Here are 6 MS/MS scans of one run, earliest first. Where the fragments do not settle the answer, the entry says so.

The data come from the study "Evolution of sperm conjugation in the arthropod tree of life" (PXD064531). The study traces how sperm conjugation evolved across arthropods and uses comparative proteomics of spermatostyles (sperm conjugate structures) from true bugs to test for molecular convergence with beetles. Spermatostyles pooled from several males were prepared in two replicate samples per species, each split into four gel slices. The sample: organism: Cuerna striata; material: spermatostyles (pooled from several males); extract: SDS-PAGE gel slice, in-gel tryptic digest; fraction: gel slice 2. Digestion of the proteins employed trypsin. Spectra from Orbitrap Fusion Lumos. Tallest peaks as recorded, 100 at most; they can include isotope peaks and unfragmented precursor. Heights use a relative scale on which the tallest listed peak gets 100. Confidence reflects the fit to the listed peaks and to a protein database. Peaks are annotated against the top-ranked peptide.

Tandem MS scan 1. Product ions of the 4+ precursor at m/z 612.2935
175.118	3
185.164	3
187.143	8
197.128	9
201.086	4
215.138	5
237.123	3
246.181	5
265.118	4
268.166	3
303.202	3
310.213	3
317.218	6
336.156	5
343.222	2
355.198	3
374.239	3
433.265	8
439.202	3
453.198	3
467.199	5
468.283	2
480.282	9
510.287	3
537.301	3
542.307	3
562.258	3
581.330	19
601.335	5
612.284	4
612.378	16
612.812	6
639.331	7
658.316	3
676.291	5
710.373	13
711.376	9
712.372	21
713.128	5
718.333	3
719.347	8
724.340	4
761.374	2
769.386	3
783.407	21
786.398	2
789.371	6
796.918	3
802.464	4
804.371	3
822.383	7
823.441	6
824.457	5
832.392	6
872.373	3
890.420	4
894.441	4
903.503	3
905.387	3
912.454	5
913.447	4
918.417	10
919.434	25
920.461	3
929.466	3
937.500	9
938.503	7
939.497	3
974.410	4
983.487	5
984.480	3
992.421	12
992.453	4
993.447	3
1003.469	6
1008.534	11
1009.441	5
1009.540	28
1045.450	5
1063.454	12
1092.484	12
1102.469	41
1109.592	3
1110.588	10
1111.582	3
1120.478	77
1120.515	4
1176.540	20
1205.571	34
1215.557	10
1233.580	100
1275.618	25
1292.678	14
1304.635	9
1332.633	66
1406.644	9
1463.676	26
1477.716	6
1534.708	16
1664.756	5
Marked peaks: b9 = 1120.478, b11 = 1332.633, b9-H2O = 1102.469, b12 = 1463.676, y6 = 712.372, y7 = 783.407, y5 = 581.330, b13 = 1534.708, b8 = 992.421, b19-NH3++ = 1092.484, b10-H2O = 1215.557, a11 = 1304.635, y4 = 480.282, y3 = 317.218, internal TYA = 336.156, y8 = 912.454, y9 = 983.487, y2 = 246.181, internal QNHS = 467.199, b8-H2O = 974.410, internal AE = 201.086, internal TY = 265.118, y8-H2O = 894.441, b7 = 905.387, internal TY-CO = 237.123, b7++ = 453.198
First choice: [Carbamidomethyl]-TEHTQNHSQIVMAEAMTYAVK
Posterior probability: 55%
Other contenders: TEHTQNH[Carbamidomethyl]SQIVMAEAMTYAVK (prob. 10%); TEH[Carbamidomethyl]TQNHSQIVMAEAMTYAVK (prob. 10%)

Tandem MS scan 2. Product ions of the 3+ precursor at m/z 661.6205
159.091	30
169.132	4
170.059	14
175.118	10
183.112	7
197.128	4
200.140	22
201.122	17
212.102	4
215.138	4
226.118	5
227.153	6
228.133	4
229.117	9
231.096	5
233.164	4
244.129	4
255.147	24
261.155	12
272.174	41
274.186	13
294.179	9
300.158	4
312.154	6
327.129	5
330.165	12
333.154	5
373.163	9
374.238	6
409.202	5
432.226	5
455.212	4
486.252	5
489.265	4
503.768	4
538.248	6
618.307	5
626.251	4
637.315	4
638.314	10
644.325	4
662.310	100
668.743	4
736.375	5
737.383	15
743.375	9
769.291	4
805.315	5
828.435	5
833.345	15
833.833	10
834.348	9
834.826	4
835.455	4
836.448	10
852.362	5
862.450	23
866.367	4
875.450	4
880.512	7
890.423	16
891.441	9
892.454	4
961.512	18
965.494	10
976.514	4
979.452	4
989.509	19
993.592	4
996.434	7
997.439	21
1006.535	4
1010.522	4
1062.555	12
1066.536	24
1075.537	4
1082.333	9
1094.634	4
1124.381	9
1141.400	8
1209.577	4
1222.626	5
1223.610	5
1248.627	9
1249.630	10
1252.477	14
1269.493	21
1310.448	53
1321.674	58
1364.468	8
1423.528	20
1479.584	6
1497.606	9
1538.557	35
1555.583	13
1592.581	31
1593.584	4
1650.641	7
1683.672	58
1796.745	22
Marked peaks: y14 = 1683.672, a2 = 272.174, b13-NH3 = 1592.581, imm. W = 159.091, y15 = 1796.745, y10 = 1269.493, y14-H2O++ = 833.345, b10 = 1252.477, y2 = 261.155, y14-NH3++ = 833.833, y12 = 1497.606, b11-NH3 = 1364.468, y3 = 374.238, y12-H2O = 1479.584, y13-NH3++ = 805.315, y7 = 828.435, y2-NH3 = 244.129, y10-H2O++ = 626.251, internal PELD = 455.212, y4 = 489.265, b13-NH3 isotope = 1593.584
First choice: WIGEIDC[Carbamidomethyl]ENPELDINK plus a calcium ion in place of two protons (+37.947 Da), site not determined
Posterior probability: 90%

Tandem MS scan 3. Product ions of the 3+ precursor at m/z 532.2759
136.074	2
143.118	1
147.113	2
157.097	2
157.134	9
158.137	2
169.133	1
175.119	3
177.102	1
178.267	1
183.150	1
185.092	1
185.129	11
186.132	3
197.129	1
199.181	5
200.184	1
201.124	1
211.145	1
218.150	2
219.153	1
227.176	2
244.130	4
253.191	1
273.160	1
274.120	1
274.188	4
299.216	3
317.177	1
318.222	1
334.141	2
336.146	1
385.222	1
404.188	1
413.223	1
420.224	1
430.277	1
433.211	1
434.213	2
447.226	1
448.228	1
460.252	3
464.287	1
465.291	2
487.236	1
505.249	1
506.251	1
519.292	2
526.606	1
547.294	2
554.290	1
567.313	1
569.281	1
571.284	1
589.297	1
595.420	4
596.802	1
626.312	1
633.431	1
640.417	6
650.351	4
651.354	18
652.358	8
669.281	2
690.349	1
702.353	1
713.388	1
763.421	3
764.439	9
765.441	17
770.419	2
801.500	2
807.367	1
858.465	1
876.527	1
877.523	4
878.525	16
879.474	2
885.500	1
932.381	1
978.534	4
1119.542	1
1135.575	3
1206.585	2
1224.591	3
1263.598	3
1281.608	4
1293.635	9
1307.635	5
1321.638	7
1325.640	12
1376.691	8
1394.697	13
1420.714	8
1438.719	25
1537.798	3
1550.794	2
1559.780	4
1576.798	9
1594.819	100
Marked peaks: -
First choice: unknown

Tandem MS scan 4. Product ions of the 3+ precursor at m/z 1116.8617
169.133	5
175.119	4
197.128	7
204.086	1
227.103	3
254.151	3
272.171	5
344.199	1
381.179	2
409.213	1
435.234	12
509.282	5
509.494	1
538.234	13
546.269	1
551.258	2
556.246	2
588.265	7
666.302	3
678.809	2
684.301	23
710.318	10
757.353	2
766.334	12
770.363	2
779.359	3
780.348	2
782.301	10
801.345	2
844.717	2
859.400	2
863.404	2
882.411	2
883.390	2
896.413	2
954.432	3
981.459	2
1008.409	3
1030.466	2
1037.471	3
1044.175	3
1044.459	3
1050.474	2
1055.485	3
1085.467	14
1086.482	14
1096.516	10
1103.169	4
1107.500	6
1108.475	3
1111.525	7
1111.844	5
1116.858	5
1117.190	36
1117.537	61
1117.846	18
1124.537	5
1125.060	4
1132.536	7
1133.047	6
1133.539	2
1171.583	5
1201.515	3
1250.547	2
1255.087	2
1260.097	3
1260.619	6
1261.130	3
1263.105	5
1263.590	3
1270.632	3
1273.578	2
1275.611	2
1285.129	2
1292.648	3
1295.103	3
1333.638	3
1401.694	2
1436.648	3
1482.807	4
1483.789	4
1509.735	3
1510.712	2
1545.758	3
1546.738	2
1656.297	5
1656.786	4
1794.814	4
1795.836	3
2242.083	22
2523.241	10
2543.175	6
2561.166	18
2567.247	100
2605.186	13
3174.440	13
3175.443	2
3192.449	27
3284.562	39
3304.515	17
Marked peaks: y23 = 2567.247, y28 = 3192.449, y20 = 2242.083, y9 = 1085.467, b29 = 3174.440, y3 = 435.234, b7 = 782.301, b21++ = 1132.536, internal VP = 197.128, b21++ isotope = 1133.047, internal VP-CO = 169.133, y2 = 272.171, precursor+++ = 1116.858, y1 = 175.119, y16 = 1794.814, internal PE = 227.103, y8 = 954.432, b3 = 254.151, b25-H2O++ = 1333.638, b9 = 1008.409, y7 = 883.390, y23-NH3++ = 1275.611, b29 isotope = 3175.443, b21++ 2nd isotope = 1133.539, y4-H2O = 546.269
First choice: GVPVFEDPEVPPPRPTSPVLDMASMTEYPR with a potassium ion in place of a proton (+37.956 Da); the site is not settled
Posterior probability: 40%

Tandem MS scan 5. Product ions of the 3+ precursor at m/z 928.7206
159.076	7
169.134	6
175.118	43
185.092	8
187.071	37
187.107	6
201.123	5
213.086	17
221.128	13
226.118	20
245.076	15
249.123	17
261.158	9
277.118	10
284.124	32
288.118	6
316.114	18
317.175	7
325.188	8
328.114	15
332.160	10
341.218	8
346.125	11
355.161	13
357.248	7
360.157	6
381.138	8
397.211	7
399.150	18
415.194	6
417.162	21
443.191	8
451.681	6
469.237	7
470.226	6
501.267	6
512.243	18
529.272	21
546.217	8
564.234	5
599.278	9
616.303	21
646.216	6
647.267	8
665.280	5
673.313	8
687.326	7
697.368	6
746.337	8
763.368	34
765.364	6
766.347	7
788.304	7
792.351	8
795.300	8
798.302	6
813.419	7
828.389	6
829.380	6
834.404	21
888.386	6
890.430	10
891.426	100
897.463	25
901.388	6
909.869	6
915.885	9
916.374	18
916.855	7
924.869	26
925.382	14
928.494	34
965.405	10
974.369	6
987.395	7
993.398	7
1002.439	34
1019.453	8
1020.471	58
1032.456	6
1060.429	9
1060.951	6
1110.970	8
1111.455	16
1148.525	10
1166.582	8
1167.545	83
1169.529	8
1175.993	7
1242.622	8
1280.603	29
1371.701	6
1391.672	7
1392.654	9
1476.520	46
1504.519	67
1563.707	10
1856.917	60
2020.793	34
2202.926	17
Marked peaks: y8 = 891.426, y10 = 1167.545, b14 = 1504.519, y9 = 1020.471, y1 = 175.118, b2 = 187.071, y6 = 763.368, y18 = 2020.793, y11 = 1280.603, y16++ = 924.869, y7 = 834.404, b4 = 417.162, y5 = 616.303, y16-NH3++ = 916.374, b4-H2O = 399.150, b3 = 316.114, internal TF = 249.123, y20-H2O = 2202.926, internal DET-H2O = 328.114, internal DE = 245.076, internal TF-CO = 221.128, internal DET = 346.125, internal FE = 277.118, internal FPS = 332.160, y19++ = 1060.429, internal IF = 261.158, y5-NH3 = 599.278, y16-H2O++ = 915.885, y14-H2O++ = 792.351, internal PS = 185.092, b7-H2O = 746.337, b6-H2O = 647.267, y20++ = 1110.970, b5-H2O = 546.217, a2 = 159.076, y21-NH3++ = 1175.993, a3 = 288.118, y3-NH3 = 415.194, b6 = 665.280, b5 = 564.234, internal TV = 201.123
First choice: ADETFTVGDSC[Carbamidomethyl]PGEIFEGAFPSQER, carrying a potassium ion in place of a proton (+37.956 Da) at an undetermined site
Posterior probability: 85%

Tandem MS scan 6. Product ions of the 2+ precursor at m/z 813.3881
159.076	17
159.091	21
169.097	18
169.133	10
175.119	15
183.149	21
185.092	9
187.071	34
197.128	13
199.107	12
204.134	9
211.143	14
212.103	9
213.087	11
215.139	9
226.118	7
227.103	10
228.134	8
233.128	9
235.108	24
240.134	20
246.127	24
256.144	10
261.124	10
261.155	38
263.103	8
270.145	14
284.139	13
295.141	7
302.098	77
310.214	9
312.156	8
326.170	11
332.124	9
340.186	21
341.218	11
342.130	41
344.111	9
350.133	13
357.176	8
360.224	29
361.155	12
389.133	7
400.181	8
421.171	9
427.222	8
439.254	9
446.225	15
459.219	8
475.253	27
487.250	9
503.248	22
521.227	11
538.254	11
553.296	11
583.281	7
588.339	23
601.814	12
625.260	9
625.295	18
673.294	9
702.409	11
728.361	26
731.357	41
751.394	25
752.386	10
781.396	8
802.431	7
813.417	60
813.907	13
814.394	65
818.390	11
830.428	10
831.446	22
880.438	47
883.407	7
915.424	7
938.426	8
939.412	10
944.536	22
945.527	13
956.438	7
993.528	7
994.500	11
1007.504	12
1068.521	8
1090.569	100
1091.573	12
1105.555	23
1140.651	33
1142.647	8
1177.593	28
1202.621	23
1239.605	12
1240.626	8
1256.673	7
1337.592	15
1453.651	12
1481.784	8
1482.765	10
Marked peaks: -
First choice: unassigned